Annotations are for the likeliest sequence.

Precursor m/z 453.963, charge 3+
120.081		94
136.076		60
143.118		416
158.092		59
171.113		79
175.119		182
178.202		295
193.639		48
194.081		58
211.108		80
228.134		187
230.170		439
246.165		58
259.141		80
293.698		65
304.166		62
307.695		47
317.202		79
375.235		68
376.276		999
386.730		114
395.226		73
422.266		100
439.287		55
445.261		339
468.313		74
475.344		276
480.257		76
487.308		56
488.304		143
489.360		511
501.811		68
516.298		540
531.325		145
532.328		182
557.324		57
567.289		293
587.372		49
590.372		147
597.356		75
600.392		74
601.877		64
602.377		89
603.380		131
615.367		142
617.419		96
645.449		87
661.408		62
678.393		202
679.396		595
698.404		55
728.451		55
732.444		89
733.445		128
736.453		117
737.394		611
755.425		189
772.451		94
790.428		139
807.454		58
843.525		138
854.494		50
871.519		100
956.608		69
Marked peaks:
230.170 → cleaved tag
376.276 → y1
487.308 → b2
489.360 → y2
501.811 → y6 2+
600.392 → b3
843.525 → a5
854.494 → b5-NH3
871.519 → b5
Interpretation: (+229.16)-KELDRLK(+229.16) [low, 45%]; else (+229.16)-RTLDVAVK(+229.16) [very low, 25%]; else K(+229.16)ELDRLK(+229.16) [very low, 15%]

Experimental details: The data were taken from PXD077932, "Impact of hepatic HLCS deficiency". The sample originates from Mus musculus. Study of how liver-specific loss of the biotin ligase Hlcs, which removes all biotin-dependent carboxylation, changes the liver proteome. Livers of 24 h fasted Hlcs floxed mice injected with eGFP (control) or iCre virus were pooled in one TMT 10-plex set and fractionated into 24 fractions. Digest: trypsin. MS/MS on Orbitrap Fusion Lumos, fragmentation by HCD.